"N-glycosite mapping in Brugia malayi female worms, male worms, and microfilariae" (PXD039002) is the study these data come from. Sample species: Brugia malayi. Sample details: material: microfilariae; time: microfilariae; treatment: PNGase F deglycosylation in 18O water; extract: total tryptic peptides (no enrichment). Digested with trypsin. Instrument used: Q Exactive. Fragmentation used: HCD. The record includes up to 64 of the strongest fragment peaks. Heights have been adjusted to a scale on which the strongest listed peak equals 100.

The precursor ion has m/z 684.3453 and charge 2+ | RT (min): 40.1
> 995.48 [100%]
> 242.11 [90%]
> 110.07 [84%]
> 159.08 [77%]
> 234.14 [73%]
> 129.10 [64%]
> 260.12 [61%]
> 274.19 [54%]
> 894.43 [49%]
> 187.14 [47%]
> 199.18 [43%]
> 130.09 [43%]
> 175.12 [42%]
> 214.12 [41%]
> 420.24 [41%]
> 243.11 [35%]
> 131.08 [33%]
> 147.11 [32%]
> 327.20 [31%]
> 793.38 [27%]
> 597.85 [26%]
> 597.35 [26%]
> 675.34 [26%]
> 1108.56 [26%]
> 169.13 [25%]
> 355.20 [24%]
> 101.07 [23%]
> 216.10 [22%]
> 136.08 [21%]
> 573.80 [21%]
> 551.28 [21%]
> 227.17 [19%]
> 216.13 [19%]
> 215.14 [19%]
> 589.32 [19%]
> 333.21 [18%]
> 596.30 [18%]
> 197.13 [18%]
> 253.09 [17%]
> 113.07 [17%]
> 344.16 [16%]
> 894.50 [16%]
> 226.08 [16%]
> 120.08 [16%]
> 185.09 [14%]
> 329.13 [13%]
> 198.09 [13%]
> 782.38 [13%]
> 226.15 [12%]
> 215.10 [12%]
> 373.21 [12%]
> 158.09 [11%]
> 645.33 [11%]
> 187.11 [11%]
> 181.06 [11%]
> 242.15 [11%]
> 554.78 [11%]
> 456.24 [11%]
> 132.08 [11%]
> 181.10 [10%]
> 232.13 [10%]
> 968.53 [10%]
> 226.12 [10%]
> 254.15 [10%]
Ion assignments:
147.11 y1
234.14 y2
333.21 y3
420.24 y4
551.28 y5
793.38 y7
894.43 y8
995.48 y9
1108.56 y10
554.78 y10^2
159.08 b2
260.12 b3
373.21 b4
129.10 y1-H2O
130.09 y1-NH3
216.13 y2-H2O
596.30 y11-H2O^2
242.11 b3-H2O
355.20 b4-H2O
456.24 b5-H2O
131.08 a2
232.13 a3
675.34 precursor-H2O^2
187.11 int SV
187.14 int TL-CO
197.13 int TL-H2O
198.09 int TN-H2O
215.14 int TL
216.10 int TN
243.11 int NQ
344.16 int TNQ
101.07 immonium Q
Best hit: TGTLTTNQMSVSK
ID confidence: 99%
Elemental formula: C55H98N16O22S
Theoretical neutral mass: 1366.6762 Da
Explained intensity: 61%
Cleavages seen: 10 of 12
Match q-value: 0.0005
Source protein: Calcium-transporting ATPase (bma-sca-1, A0A0I9R347)
Species: Brugia malayi